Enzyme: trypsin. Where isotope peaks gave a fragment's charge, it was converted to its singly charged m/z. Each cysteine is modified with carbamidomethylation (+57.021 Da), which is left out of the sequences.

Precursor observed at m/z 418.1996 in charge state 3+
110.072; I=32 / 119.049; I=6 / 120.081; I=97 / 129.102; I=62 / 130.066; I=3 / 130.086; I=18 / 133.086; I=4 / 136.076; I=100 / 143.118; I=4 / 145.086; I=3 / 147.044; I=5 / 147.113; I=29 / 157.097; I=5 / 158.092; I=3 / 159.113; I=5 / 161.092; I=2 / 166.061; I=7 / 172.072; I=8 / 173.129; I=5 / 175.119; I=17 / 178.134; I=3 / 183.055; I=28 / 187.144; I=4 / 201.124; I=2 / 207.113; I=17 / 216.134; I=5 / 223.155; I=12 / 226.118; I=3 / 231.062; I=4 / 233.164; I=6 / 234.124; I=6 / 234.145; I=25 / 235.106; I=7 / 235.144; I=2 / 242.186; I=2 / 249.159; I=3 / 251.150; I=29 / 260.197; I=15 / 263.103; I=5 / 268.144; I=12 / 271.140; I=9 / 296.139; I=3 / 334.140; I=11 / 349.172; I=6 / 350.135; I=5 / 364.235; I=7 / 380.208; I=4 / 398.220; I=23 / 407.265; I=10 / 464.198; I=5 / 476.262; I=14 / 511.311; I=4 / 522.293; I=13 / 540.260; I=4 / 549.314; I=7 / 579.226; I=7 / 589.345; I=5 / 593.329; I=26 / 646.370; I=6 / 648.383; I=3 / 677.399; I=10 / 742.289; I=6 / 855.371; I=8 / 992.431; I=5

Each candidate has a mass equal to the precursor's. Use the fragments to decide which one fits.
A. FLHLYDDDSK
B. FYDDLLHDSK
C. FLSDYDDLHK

It is A, FLHLYDDDSK. For the b and y ions, the match counts are 9 for A, 3 for B and 2 for C.

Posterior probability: 0.99
Explained peaks:
* 136.08 = Imm-Y
* 120.08 = Imm-F
* 129.10 = y1-H2O
* 110.07 = Imm-H
* 251.15 = internal-LH
* 147.11 = y1
* 234.15 = y2
* 398.22 = b3
* 130.09 = y1-NH3
* 223.16 = internal-LH-CO
* 855.37 = y7
* 579.23 = y5
* 364.24 = internal-LHL
* 742.29 = y6
* 233.16 = a2
* 349.17 = y3
* 216.13 = y2-H2O
* 464.20 = y4
* 992.43 = y8
* 380.21 = b3-H2O
* 231.06 = internal-DD